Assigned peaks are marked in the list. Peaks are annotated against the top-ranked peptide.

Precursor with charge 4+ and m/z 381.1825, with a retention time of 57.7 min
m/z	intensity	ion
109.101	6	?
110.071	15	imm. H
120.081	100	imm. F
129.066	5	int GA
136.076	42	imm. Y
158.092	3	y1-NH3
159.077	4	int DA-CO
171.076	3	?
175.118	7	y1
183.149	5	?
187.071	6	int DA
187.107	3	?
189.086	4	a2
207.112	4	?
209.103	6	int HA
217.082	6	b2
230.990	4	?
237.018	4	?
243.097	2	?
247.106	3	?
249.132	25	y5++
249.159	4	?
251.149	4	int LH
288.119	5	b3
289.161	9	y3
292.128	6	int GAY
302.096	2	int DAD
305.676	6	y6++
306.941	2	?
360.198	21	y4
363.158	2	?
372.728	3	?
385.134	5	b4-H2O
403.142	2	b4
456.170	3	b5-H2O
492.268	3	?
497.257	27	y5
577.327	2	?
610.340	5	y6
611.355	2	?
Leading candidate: TDADAFGAYLHAGGR (confident, 99%)
Modified residues: none | Elemental formula: C66H96N20O22 | Theoretical neutral mass: 1520.7008 Da | Intensity explained: 86% | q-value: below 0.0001 | Species: Priestia megaterium

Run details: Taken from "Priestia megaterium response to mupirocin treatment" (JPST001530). Organism: Priestia megaterium NBRC 15308 = ATCC 14581. Recorded for this sample: strain: NBRC 15308 (ATCC 14581). The sample was digested using trypsin. Instrument of acquisition: Q Exactive.